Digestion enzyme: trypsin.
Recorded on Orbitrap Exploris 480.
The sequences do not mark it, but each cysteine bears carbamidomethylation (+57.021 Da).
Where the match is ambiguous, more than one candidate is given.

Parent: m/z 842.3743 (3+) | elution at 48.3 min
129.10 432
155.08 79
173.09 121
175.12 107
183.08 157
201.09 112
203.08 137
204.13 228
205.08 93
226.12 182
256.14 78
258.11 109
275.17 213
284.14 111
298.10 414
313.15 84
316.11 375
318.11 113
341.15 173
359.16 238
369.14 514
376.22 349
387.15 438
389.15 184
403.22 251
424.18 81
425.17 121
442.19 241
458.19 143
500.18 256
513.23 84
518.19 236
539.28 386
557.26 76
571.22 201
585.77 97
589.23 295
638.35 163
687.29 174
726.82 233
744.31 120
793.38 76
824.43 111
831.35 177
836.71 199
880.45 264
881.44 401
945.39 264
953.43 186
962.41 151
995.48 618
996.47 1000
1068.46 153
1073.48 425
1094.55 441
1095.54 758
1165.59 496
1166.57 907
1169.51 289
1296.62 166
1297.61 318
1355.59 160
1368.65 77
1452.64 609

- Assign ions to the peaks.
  {"y11+": 1452.64, "b10+": 1073.48, "y9+": 1169.51, "b9+": 945.39, "y3+": 403.22, "b3+": 359.16, "y11++": 726.82, "precursor-NH3+++": 836.71, "y7+": 953.43, "PAG internal": 226.12, "b8+": 831.35, "b6+": 687.29, "y10+": 1355.59, "y8+": 1068.46, "b7+": 744.31, "y1+": 175.12, "b11++": 585.77, "PAGS internal": 313.15}

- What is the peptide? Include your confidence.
  RSDCPAGSNKPWTDCNYLPMR (0.99)
Looks chimeric with: EADAMAVDGGQVYTAGK (2+, m/z 841.89): b2+ 201.09, y2+ 204.13, y3+ 275.17, b3+ 316.11, y4+ 376.22, b4+ 387.15, b5+ 518.19, y5+ 539.28, b6+ 589.23, y6+ 638.35, y9+ 880.45, y10+ 995.48, y11+ 1094.55, y12+ 1165.59, y13+ 1296.62